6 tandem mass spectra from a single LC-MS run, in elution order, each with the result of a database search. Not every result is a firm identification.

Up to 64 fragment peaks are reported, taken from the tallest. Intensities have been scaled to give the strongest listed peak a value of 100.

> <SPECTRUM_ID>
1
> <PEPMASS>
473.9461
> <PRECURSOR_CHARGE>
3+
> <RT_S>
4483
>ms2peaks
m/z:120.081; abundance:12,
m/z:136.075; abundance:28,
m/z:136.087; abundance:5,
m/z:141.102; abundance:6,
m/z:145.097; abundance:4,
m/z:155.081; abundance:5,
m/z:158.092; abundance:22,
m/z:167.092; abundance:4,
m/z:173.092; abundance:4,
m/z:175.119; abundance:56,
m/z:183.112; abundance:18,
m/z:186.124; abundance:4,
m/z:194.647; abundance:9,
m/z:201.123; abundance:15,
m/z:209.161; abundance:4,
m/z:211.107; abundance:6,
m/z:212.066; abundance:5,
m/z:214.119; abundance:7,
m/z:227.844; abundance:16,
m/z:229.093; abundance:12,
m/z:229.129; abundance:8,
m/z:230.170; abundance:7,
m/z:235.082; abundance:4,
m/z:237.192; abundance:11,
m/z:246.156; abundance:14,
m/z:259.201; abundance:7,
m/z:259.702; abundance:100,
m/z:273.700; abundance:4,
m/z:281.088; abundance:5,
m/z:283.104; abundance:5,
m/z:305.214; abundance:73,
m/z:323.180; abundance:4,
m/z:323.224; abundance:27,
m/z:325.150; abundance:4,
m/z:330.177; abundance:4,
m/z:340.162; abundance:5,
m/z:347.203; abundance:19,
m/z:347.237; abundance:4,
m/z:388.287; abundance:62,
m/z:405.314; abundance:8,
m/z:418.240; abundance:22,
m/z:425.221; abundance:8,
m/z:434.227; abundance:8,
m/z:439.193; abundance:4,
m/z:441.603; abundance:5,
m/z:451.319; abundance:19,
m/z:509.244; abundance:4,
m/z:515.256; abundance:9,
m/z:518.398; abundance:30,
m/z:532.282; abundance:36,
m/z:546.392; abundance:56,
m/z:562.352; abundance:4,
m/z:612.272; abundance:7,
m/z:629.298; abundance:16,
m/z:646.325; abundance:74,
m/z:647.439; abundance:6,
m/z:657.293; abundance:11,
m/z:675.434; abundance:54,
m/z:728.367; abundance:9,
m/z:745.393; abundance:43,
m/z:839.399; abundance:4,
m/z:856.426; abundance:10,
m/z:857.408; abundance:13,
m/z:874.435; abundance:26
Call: K(tmtpro)IEVNNATAR
Reliability: 70%
Other contenders: (tmtpro)-KIEVNNATAR (30%)
These differ only in where the modification sits.
Fragment matches (best match): {"y6": 646.325, "intact tag": 305.214, "b2": 546.392, "y1": 175.119, "b3": 675.434, "y7": 745.393, "y5": 532.282, "a2": 518.398, "y8": 874.435, "y1-NH3": 158.092, "y4": 418.240, "y3": 347.203, "y6-NH3": 629.298, "y2": 246.156, "y8-NH3": 857.408, "internal NN": 229.093, "y8-H2O": 856.426, "y7-NH3": 728.367, "y5-NH3": 515.256, "y2-NH3": 229.129, "a1": 405.314, "internal VN": 214.119, "a3": 647.439, "internal AT-H2O": 155.081, "internal VN-CO": 186.124, "y3-NH3": 330.177, "internal AT": 173.092, "internal AT-CO": 145.097, "b2++": 273.700}

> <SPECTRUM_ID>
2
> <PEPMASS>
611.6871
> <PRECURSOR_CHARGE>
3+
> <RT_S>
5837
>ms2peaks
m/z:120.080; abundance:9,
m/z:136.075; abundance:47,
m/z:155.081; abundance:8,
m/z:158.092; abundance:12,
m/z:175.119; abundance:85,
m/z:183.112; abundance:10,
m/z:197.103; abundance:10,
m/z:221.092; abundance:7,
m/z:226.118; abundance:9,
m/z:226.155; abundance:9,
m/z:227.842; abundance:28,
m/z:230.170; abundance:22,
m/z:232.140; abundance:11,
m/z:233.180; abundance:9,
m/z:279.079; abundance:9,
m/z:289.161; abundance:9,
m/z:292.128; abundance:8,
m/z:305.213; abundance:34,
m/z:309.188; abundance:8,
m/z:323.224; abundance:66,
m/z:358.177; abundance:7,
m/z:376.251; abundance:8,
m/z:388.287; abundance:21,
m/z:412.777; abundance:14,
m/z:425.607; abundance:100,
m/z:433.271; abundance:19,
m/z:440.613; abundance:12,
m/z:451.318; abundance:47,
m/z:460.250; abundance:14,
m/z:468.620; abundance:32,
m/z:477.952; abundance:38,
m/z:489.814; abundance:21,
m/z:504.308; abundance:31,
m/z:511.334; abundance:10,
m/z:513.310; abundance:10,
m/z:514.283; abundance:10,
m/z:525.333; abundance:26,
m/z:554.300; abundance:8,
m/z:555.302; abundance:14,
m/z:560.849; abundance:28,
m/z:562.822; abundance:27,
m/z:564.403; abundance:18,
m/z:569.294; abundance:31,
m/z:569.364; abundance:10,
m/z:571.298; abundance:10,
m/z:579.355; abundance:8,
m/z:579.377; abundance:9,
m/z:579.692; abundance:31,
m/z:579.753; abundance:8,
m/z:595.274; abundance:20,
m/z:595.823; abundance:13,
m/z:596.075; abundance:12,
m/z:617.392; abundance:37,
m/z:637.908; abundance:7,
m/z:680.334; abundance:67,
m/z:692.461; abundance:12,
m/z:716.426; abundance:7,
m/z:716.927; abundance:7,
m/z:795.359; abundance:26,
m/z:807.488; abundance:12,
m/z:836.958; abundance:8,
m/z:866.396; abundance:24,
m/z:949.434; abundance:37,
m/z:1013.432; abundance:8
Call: (tmtpro)-QALHSGQN(deam)QLK(tmtpro)
Reliability: 90%
Precursor error: -0.4 ppm
Share of listed intensity explained: 17%
From protein: Delta-1-pyrroline-5-carboxylate synthase (ALDH18A1, P54886)
Location: 139-149
Residues whose order the peaks leave open: H4-Q7
Fragment matches: {"y1": 451.318, "b3": 617.392, "intact tag": 305.213, "b2": 504.308, "b1": 433.271, "y2": 564.403, "y3": 692.461, "y4": 807.488, "b8++": 571.298}

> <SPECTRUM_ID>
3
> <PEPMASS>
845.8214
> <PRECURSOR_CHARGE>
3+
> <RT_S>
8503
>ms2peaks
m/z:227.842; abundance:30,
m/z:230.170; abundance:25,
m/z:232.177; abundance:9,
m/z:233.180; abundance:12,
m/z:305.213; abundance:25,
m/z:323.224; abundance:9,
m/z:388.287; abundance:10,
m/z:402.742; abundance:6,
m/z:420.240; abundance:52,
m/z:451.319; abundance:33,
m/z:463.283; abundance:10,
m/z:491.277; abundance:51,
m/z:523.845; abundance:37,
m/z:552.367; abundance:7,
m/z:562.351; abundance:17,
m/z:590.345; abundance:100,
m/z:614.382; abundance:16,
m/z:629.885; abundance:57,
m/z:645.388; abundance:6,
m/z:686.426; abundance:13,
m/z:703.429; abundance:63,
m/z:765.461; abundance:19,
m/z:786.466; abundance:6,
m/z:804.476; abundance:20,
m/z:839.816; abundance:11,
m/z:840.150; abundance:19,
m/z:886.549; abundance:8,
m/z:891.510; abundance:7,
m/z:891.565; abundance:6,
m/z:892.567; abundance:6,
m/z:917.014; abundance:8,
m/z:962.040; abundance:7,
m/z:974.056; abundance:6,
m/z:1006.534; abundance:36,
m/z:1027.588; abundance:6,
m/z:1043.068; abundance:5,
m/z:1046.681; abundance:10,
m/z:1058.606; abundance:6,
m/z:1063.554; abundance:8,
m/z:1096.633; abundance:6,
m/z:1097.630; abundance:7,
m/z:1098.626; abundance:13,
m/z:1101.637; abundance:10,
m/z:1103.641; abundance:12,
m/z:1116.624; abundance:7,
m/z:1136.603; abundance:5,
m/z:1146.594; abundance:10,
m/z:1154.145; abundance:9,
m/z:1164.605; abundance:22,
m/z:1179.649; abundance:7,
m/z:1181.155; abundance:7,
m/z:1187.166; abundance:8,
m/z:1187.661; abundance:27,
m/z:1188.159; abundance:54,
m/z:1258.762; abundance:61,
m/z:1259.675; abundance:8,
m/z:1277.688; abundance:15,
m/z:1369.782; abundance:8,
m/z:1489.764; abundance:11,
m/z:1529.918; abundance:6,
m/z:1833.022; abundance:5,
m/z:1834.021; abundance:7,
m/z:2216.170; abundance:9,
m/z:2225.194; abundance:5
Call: (tmtpro)-DAVITSN(deam)GTLPDK(tmtpro)YK(tmtpro)
Reliability: 99%
Precursor error: +0.4 ppm
Share of listed intensity explained: 70%
From protein: Alpha-aminoadipic semialdehyde synthase, mitochondrial (AASS, Q9UDR5)
Location: 446-460
Residues whose order the peaks leave open: P11-D12
Fragment matches: {"b3": 590.345, "b4": 703.429, "y5": 1258.762, "y5++": 629.885, "b1": 420.240, "b2": 491.277, "y3++": 523.845, "b7": 1006.534, "y1": 451.319, "intact tag": 305.213, "b9": 1164.605, "b5": 804.476, "y8++": 765.461, "precursor-NH3+++": 840.150, "a3": 562.351, "y2": 614.382, "b10": 1277.688, "y6++": 686.426, "precursor-H2O+++": 839.816, "b12": 1489.764, "y3": 1046.681, "b9-H2O": 1146.594, "a2": 463.283, "b10-H2O": 1259.675, "b8": 1063.554, "y11++": 917.014, "b6": 891.510, "y11 13C": 1834.021, "b5-H2O": 786.466, "y8": 1529.918, "internal PDK(tmtpro)": 645.388, "y14++": 1058.606, "a9": 1136.603, "b14++": 1043.068, "y11": 1833.022}

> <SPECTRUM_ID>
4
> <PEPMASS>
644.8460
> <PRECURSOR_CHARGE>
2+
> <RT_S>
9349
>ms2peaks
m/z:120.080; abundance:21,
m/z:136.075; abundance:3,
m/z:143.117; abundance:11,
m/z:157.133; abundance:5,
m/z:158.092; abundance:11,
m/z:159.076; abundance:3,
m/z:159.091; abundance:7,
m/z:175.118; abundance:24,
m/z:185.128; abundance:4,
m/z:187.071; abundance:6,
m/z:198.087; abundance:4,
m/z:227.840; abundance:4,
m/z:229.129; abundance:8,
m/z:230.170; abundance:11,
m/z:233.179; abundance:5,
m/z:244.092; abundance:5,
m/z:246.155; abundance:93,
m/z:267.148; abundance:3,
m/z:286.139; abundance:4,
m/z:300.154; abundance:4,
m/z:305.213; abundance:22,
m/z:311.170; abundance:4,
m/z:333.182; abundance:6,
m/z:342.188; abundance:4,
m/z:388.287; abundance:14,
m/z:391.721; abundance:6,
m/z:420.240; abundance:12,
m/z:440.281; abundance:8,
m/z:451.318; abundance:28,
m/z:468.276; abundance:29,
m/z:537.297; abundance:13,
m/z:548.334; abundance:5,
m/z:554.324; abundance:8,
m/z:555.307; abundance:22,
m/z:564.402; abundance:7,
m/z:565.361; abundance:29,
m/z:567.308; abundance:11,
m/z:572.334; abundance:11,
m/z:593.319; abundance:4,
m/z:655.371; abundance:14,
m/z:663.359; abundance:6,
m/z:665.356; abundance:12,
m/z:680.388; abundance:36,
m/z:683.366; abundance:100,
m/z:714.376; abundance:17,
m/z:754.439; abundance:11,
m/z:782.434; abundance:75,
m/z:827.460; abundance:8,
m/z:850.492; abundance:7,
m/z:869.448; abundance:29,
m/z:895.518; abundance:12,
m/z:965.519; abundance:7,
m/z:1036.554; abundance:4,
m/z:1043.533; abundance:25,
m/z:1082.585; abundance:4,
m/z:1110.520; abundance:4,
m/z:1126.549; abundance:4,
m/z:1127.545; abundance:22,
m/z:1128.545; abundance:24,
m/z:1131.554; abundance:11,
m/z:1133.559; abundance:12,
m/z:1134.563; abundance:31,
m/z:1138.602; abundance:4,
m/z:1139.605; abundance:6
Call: (tmtpro)-DFFLTDAR
Reliability: 99%
Precursor error: -0.7 ppm
Share of listed intensity explained: 29%
From protein: Ribosomal L1 domain-containing protein 1 (RSL1D1, O76021)
Location: 153-160
Residues whose order the peaks leave open: T5-D6
Fragment matches: {"y2": 246.155, "y7": 869.448, "b6": 1043.533, "y1": 175.118, "intact tag": 305.213, "imm(F)": 120.080, "b3": 714.376, "b1": 420.240, "b2": 567.308, "y1-NH3": 158.092, "b4": 827.460, "y2-NH3": 229.129}

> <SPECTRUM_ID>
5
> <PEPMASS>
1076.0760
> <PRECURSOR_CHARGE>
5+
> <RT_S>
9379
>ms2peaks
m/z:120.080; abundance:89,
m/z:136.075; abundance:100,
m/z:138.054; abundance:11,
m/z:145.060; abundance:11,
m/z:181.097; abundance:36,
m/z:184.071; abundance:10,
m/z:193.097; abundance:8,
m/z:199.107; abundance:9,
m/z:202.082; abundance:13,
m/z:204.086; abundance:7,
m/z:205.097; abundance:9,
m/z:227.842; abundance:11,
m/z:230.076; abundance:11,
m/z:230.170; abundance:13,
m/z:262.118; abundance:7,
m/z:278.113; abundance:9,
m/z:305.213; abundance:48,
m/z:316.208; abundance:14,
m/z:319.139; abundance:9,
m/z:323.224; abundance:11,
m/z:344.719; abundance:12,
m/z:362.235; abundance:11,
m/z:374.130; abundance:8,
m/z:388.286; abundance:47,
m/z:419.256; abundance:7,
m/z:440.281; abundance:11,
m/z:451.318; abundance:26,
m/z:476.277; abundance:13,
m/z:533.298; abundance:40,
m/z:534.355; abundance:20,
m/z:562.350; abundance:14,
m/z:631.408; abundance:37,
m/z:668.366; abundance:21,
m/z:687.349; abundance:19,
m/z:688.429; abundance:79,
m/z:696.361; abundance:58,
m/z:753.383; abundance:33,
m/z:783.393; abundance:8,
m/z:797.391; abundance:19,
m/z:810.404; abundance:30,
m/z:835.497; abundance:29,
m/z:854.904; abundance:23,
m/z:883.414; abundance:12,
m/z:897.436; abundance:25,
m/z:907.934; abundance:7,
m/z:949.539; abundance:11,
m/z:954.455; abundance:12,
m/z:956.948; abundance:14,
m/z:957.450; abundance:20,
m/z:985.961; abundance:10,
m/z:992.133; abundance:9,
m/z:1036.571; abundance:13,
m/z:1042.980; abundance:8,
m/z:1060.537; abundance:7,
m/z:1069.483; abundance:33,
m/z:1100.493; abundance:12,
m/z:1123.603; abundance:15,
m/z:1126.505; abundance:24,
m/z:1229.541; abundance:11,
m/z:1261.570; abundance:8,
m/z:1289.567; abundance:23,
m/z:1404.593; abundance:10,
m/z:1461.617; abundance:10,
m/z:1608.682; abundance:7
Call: (tmtpro)-MSVMGRQTC(cam)LEC(cam)SFEIPDFPNHFPTYVHC(cam)SLC(cam)RY(ph)STC(cam)C(cam)SR via the M+2 peak
Reliability: 20%
Other contenders: (tmtpro)-MSVMGRQTC(cam)LEC(cam)SFEIPDFPNHFPTY(ph)VHC(cam)SLC(cam)RYSTC(cam)C(cam)SR via the M+2 peak (15%); (tmtpro)-MSVMGRQTC(cam)LEC(cam)SFEIPDFPNHFPTYVHC(cam)SLC(cam)RYSTC(cam)C(cam)S(ph)R via the M+2 peak (5%)
These differ only in where the modification sits.
Fragment matches (best match): {"imm(Y)": 136.075, "imm(F)": 120.080, "intact tag": 305.213, "b4": 753.383, "b5": 810.404}

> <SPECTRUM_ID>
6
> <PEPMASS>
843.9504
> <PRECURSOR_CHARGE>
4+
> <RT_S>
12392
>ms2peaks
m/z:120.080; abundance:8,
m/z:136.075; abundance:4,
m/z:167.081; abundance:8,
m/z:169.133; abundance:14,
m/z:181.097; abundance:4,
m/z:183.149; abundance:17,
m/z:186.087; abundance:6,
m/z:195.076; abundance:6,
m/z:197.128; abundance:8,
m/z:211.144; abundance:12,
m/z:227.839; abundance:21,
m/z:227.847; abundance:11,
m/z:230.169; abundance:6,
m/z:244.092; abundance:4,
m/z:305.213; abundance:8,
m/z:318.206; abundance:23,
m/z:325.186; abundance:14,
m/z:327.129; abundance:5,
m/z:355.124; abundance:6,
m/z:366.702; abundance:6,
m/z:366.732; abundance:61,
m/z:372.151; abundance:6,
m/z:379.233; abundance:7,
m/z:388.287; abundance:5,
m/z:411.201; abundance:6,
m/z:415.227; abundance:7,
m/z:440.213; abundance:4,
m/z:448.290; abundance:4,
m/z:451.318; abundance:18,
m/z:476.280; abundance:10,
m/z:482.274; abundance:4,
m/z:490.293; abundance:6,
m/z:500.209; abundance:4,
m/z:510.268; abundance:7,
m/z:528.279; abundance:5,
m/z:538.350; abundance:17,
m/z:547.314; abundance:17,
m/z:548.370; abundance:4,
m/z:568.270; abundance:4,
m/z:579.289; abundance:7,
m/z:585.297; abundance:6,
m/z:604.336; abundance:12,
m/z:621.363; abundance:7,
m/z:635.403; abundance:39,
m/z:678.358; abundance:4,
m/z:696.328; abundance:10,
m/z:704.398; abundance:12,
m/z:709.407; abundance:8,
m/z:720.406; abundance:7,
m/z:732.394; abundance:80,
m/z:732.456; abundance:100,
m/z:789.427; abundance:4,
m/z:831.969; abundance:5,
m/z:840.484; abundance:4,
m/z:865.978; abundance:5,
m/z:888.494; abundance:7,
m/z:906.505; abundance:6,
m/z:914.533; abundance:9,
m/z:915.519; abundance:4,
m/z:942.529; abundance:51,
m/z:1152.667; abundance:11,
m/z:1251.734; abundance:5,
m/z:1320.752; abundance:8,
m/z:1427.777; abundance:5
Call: (tmtpro)-GGGAGQPLPLVSPPFS(ph)VPVQN(deam)GAQPPSK(tmtpro)
Reliability: 80%
Fragment matches: {"y4": 732.456, "b6": 732.394, "y4++": 366.732, "b8": 942.529, "y3": 635.403, "y3++": 318.206, "y1": 451.318, "internal PL-CO": 183.149, "y2": 538.350, "b4": 547.314, "internal PVQ": 325.186, "internal VP-CO": 169.133, "b5": 604.336, "a6": 704.398, "internal PL": 211.144, "b10": 1152.667, "b3": 476.280, "a8": 914.533, "imm(F)": 120.080, "intact tag": 305.213, "b12-H2O": 1320.752, "internal VP": 197.128, "internal QN(deam)GA": 372.151, "internal GQ": 186.087, "y11": 1427.777, "b11": 1251.734, "internal PVQN(deam)": 440.213, "internal QN(deam)": 244.092, "internal PVQN(deam)GA": 568.270}

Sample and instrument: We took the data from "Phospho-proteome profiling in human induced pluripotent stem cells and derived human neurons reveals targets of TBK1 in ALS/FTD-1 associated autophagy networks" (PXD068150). Material from Homo sapiens was analysed. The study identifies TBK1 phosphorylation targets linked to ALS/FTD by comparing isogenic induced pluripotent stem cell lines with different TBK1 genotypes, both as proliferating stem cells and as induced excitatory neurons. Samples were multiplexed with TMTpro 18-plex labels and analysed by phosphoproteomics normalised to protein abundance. The sample: method: TMTpro 18-plex, Orbitrap HCD MS2. Cleaved with trypsin. Fragment ions were generated by HCD.